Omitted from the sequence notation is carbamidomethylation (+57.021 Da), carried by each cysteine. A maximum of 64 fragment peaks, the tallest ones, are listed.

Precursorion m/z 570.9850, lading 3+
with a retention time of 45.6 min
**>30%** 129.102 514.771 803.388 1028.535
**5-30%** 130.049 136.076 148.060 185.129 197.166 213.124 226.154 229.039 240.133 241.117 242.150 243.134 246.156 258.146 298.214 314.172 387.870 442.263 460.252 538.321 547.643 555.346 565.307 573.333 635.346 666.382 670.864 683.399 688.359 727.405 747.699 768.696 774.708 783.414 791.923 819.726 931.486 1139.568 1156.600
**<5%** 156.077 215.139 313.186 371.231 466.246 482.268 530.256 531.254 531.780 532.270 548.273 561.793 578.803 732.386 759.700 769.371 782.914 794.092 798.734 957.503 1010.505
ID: KELALQPKDDIVDRA
Confidence in the match: firm, 99%
Formula: C74H127N21O25
Monoisotopic mass: 1709.9312 Da
Error: +1.2 ppm
Intensity explained: 68%
Cleavages seen: 12 of 14
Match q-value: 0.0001
Source protein: Glycine--tRNA ligase (GARS1, P41250)
Residues whose order the peaks leave open: V12-D13, R14-A15
What each peak is: 185.13 is internal LA; 213.12 is b4-NH3²⁺; 215.14 is internal EL-CO; 226.15 is internal PK; 240.13 is b2-H2O; 241.12 is b2-NH3; 242.15 is internal LQ; 243.13 is internal EL; 246.16 is y2; 258.15 is b2; 298.21 is internal LAL; 313.19 is internal ALQ; 314.17 is internal ELA; 371.23 is b3; 442.26 is b4; 460.25 is y4; 466.25 is y8²⁺; 514.77 is y9²⁺; 538.32 is b5-NH3; 555.35 is b5; 565.31 is parent-NH3³⁺; 573.33 is y5; 578.80 is y10²⁺; 635.35 is y11²⁺; 666.38 is b6-NH3; 670.86 is y12²⁺; 683.40 is b6; 688.36 is y6; 727.41 is y13²⁺; 782.91 is y14-H2O²⁺; 783.41 is y14-NH3²⁺; 791.92 is y14²⁺; 803.39 is y7; 931.49 is y8; 1028.54 is y9; 1139.57 is y10-NH3; 1156.60 is y10

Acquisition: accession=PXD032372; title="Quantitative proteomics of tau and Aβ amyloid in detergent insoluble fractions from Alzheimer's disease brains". The sample derives from Homo sapiens. Conditions of this sample: material: frontal cortex; clinical group: Alzheimer's disease. Protein digestion was performed with Lys-N. Spectra from Orbitrap Eclipse, fragmentation method HCD.